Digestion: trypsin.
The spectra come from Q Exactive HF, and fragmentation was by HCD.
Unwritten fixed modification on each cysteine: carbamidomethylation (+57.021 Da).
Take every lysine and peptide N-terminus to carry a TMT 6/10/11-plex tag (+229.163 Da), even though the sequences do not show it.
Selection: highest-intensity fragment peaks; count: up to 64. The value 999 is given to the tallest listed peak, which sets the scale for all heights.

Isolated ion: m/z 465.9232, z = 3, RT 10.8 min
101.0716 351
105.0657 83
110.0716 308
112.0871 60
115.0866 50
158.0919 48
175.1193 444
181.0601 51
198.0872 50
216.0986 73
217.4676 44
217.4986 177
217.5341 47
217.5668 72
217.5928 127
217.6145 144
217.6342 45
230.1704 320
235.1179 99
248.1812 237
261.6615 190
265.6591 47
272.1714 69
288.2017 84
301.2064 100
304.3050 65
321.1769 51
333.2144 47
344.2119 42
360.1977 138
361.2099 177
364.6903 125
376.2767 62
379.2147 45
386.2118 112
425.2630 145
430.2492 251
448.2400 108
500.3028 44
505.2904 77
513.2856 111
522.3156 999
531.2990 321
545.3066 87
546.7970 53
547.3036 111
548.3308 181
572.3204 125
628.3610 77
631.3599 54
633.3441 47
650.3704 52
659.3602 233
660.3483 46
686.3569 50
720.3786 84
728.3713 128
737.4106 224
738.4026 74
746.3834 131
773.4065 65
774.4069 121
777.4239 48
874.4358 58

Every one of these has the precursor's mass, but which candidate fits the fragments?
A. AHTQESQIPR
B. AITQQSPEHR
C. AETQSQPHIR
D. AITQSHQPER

Answer: C

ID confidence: 99%
Peak labels: 522.3156 -> y4, 175.1193 -> y1, 101.0716 -> imm Q, 531.2990 -> b3, 230.1704 -> intact tag, 110.0716 -> imm H, 430.2492 -> b2, 659.3602 -> b4, 737.4106 -> y6, 261.6615 -> y4^2, 425.2630 -> y3, 360.1977 -> y6-H2O^2, 746.3834 -> b5, 728.3713 -> b5-H2O, 513.2856 -> b3-H2O, 301.2064 -> b1, 235.1179 -> int. PH, 720.3786 -> y6-NH3, 288.2017 -> y2, 505.2904 -> y4-NH3, 216.0986 -> int. QS, 112.0871 -> imm R-NH3, 874.4358 -> b6, 631.3599 -> a4, 650.3704 -> y5, 198.0872 -> int. QS-H2O, 158.0919 -> y1-NH3, 633.3441 -> y5-NH3